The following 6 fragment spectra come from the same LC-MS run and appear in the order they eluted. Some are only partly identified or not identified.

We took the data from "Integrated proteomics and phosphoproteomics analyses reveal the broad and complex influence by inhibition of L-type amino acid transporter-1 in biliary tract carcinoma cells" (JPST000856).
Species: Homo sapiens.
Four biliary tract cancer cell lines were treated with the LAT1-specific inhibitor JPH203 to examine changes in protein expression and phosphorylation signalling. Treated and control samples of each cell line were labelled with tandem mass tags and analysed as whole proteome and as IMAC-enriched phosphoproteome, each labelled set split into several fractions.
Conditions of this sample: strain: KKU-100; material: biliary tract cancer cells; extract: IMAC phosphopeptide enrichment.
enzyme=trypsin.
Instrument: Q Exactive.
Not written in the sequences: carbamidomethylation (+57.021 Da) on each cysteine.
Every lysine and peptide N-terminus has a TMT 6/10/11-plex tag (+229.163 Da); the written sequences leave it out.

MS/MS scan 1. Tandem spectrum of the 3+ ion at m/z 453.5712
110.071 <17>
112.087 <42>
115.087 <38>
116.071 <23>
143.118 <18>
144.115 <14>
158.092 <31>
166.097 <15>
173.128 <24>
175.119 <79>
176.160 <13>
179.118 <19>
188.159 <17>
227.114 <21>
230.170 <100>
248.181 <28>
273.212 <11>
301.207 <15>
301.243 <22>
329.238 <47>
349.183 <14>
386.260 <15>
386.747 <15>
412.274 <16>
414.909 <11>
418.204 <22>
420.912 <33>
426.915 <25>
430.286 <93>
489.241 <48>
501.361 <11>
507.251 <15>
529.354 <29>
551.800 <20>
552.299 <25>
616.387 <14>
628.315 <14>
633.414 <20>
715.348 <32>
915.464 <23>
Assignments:
- 175.12: y1
- 349.18: y3
- 329.24: b1
- 430.29: b2
- 529.35: b3
- 616.39: b4
- 386.75: b5^2
- 158.09: y1-NH3
- 418.20: y4-H3PO4
- 489.24: y5-H3PO4
- 412.27: b2-H2O
- 301.24: a1
- 501.36: a3
- 420.91: parent-H3PO4^3
- 112.09: imm R-NH3
- 230.17: whole tag
Call: VTVSRAS[Phospho]SSR
Est. probability: 85%
Alternative assignments: VTVSRASSS[Phospho]R (10%)
Protein: Lamin-B1 (LMNB1, P20700)
Stretches of unproven order: A6-S7

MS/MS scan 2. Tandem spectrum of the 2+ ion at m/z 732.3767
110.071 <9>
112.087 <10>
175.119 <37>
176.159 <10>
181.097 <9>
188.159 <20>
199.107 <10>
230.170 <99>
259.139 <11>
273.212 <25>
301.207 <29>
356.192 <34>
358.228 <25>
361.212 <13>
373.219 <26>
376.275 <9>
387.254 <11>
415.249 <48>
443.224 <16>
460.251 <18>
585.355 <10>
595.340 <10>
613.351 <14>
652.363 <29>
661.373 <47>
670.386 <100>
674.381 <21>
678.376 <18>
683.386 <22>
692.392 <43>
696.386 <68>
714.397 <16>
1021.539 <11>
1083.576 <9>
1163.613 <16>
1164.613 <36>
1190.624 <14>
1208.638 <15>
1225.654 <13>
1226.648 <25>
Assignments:
- 175.12: y1
- 373.22: y3
- 460.25: y4
- 670.39: y6
- 301.21: b1
- 358.23: b2
- 415.25: b3
- 613.35: b5
- 259.14: y2-NH3
- 356.19: y3-NH3
- 443.22: y4-NH3
- 595.34: b5-H2O
- 696.39: b6-H3PO4
- 273.21: a1
- 387.25: a3
- 585.36: a5
- 683.39: parent-H3PO4^2
- 181.10: int PT-H2O
- 199.11: int PT
- 112.09: imm R-NH3
- 230.17: whole tag
Call: AGGPTT[Phospho]PLSPTR
Est. probability: 95%
Protein: Lamin-B1 (LMNB1, P20700)
Stretches of unproven order: P4-T5, P7-L8, P10-T11

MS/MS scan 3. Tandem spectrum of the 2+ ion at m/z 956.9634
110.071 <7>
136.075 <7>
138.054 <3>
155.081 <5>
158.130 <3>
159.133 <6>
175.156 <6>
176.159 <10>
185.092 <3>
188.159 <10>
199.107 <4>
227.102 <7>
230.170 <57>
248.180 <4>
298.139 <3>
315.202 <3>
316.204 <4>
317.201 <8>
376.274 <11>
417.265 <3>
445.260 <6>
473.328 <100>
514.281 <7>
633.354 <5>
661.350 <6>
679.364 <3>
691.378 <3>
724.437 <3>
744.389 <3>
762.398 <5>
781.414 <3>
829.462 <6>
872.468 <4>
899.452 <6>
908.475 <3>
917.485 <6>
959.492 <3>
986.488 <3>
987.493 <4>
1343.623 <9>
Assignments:
- 376.27: y1
- 473.33: y2
- 829.46: y6
- 317.20: b1
- 445.26: b2
- 679.36: b4
- 514.28: b3-H2O
- 661.35: b4-H2O
- 762.40: b5-H3PO4
- 899.45: b6-H3PO4
- 986.49: b7-H3PO4
- 417.27: a2
- 185.09: int SP
- 110.07: imm H
- 230.17: whole tag
- 987.49: b7-H3PO4 13C
Call: SQSFT[Phospho]HSPSGDPK
Est. probability: 40%
Alternative assignments: SQSFTHS[Phospho]PSGDPK (35%); SQS[Phospho]FTHSPSGDPK (25%)
Protein: Centrosomal protein of 170 kDa protein B (CEP170B, Q9Y4F5)

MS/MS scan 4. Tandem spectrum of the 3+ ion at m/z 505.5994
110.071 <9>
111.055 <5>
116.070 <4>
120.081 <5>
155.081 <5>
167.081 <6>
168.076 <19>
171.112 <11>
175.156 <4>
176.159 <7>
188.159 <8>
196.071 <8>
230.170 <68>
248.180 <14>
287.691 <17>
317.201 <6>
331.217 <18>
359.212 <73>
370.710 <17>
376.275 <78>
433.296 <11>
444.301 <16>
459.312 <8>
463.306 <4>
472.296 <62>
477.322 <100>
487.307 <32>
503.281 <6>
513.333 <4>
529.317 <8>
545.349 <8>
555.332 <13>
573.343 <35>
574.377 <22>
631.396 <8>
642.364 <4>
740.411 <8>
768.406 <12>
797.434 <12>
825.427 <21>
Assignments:
- 376.28: y1
- 477.32: y2
- 574.38: y3
- 287.69: y3^2
- 631.40: y4
- 359.21: b1
- 472.30: b2
- 573.34: b3
- 459.31: y2-H2O
- 555.33: b3-H2O
- 642.36: b4-H2O
- 331.22: a1
- 444.30: a2
- 545.35: a3
- 155.08: int GP
- 230.17: whole tag
Call: ELTSS[Phospho]GGPTK
Est. probability: 60%
Alternative assignments: ELTS[Phospho]SGGPTK (35%)
Protein: Nucleoporin SEH1 (SEH1L, Q96EE3)

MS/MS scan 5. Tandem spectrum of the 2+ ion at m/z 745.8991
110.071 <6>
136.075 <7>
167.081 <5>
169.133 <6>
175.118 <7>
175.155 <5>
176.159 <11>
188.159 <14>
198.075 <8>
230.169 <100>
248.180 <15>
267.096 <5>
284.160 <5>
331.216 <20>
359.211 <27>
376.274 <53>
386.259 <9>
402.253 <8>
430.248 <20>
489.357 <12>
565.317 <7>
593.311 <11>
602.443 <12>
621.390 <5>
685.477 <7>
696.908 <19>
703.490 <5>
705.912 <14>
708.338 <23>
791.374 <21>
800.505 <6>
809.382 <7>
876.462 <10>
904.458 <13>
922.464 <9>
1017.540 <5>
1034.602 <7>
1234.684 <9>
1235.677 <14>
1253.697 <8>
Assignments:
- 376.27: y1
- 489.36: y2
- 602.44: y3
- 359.21: b1
- 430.25: b2
- 593.31: b3
- 708.34: b4
- 685.48: y4-H3PO4
- 800.51: y5-H3PO4
- 1034.60: y7-H3PO4
- 791.37: b5-H3PO4
- 904.46: b6-H3PO4
- 1017.54: b7-H3PO4
- 331.22: a1
- 402.25: a2
- 565.32: a3
- 696.91: parent-H3PO4^2
- 136.08: imm Y
- 230.17: whole tag
Call: EAYDT[Phospho]LIK
Est. probability: 99%
Protein: Tumor necrosis factor receptor superfamily member 6 (FAS, P25445)
Stretches of unproven order: none

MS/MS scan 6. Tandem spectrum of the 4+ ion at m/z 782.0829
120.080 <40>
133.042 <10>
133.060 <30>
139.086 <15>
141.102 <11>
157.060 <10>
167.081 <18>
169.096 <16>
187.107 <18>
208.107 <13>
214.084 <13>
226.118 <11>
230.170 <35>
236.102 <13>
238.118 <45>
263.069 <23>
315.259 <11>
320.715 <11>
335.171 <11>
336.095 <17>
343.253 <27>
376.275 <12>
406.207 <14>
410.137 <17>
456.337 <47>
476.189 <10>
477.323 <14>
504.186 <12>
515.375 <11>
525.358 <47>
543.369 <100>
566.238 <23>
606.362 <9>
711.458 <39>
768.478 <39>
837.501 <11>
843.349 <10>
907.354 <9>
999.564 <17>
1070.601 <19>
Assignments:
- 133.06: y1
- 343.25: b1
- 456.34: b2
- 543.37: b3
- 711.46: b5
- 768.48: b6
- 999.56: b9
- 1070.60: b10
- 525.36: b3-H2O
- 837.50: b7-H2O
- 315.26: a1
- 515.38: a3
- 141.10: int PA-CO
- 169.10: int PA
- 226.12: int PAG
- 263.07: int M[Oxidation]D
- 336.10: int PAS[Phospho]
- 410.14: int FM[Oxidation]D
- 504.19: int PAS[Phospho]PA
- 120.08: imm F
- 133.04: imm C(cam)
- 230.17: whole tag
Call: LLSPAGSSGAPAS[Phospho]PACSS[Phospho]PPSSEFM[Oxidation]DVN
Est. probability: 30%
Alternative assignments: LLSPAGSSGAPAS[Phospho]PACSSPPSS[Phospho]EFM[Oxidation]DVN (15%); LLSPAGSSGAPAS[Phospho]PACSSPPS[Phospho]SEFM[Oxidation]DVN (15%); LLSPAGSSGAPASPACSS[Phospho]PPSS[Phospho]EFM[Oxidation]DVN (10%); other (30%)